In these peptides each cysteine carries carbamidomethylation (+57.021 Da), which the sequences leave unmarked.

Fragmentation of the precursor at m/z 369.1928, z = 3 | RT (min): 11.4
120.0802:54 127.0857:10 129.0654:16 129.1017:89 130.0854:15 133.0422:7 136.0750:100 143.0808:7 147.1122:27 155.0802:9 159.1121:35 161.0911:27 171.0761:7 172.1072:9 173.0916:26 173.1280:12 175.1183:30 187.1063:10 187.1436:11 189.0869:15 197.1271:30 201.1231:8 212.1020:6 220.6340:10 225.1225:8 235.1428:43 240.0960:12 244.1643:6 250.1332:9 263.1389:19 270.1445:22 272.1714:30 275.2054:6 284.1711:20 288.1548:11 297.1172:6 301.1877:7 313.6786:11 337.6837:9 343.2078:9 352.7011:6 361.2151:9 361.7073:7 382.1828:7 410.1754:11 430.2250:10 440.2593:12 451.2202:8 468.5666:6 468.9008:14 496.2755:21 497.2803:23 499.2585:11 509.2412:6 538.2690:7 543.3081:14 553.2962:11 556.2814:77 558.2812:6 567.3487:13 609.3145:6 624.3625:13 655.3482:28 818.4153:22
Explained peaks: 136.0750 Y immonium; 129.1017 y1-H2O; 556.2814 y6; 655.3482 y7; 161.0911 a2; 147.1122 y1; 270.1445 b3-H2O; 818.4153 y8; 284.1711 y2; 130.0854 y1-NH3; 189.0869 b2; 499.2585 y5; 288.1548 b3; 250.1332 y5(2+); 451.2202 b4; 538.2690 y6-H2O; 171.0761 b2-H2O
Interpretation: TSVYVGGSAHK
Certainty: firm, 99%
Formula: C48H76N14O16
Share of listed intensity explained: 43%
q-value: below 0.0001
Protein: ATP-dependent RNA helicase (mel-46, G5ED26)
Protein's organism: Caenorhabditis elegans
Measured neutral mass: 1104.557 Da
Residues the ladder does not order: T1-S2, G7-A9

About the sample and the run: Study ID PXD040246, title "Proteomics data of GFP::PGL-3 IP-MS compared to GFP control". The sample analysed here came from Caenorhabditis elegans. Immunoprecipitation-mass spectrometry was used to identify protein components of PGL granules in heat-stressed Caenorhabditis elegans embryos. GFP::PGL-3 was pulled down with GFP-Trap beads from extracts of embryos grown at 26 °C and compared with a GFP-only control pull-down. Sample details: material: embryos; treatment: heat stress (26 °C); extract: GFP-Trap immunoprecipitation. Digestion enzyme: trypsin. Instrument = Orbitrap Exploris 480; fragmentation = HCD.